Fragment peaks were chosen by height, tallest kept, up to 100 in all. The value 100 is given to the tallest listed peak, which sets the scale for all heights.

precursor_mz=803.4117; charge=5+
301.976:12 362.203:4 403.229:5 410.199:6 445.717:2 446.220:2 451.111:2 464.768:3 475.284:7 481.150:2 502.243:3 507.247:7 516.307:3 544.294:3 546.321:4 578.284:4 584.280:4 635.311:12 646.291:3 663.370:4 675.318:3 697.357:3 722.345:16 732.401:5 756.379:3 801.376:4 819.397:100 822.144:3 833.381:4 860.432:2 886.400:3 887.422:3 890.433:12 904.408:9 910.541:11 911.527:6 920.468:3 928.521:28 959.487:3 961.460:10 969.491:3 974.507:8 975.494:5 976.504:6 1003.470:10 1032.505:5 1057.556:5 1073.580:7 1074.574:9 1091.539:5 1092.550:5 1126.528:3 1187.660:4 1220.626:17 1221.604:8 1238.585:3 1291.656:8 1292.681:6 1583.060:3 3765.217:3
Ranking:
- VIGREIIDSRGNPTVEAEVHLEGGFVGM(+15.99)AAAPSGASTGSR as its M+2 isotope	tentative, 50%
- VIGREIIDSRGN(+0.98)PTVEAEVHLEGGFVGM(+15.99)AAAPSGASTGSR as its M+1 isotope	doubtful, 10%
Precursor neutral mass: 4012.022 Da (M+2 peak)
Identified fragments (first sequence): 819.397 = y9, 722.345 = y8, 635.311 = y7, 890.433 = y10, 961.460 = y11, 507.247 = y5, 410.199 = y9++, 1032.505 = y12, 801.376 = y9-H2O, 578.284 = y6, 446.220 = y10++ 13C, 445.717 = y10++

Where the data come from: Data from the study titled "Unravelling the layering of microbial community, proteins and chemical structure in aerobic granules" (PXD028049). Conditions of this sample: organism: microbial community (aerobic granular sludge); extract: cation exchange resin layer extraction, protein. Digestion was done with trypsin. Instrument = Q Exactive HF.